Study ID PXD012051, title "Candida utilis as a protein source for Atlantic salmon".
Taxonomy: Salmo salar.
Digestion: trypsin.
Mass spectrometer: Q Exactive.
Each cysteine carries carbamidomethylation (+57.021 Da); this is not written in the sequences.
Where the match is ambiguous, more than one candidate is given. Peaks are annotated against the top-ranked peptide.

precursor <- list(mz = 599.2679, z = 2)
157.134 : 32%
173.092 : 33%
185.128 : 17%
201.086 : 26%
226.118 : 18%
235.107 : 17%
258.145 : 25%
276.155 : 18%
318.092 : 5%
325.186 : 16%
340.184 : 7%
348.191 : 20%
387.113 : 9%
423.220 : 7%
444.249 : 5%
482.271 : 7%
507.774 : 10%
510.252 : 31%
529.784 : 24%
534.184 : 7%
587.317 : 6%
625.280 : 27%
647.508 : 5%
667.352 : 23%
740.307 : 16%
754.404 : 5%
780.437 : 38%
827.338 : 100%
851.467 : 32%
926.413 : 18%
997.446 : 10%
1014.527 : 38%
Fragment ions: y2 +EK 276.16 | y3 +F 423.22 | y4 +S 510.25 | y5 +D 625.28 | y6 +D 740.31 | y7 +S 827.34 | y8 +V 926.41 | y9 +A 997.45 | b2 +EA 201.09 | y2-H2O 258.15 | a2 173.09 | SF internal 235.11 | SDD internal 318.09
Best match: EAAVSDDSFEK
Reliability: 99%
Mods: none
Molecular formula: C50H76N12O22
Matched intensity: 51%
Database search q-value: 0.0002
Protein match: Albumin 1 (alb1, P21848)
Measured neutral mass: 1196.521 Da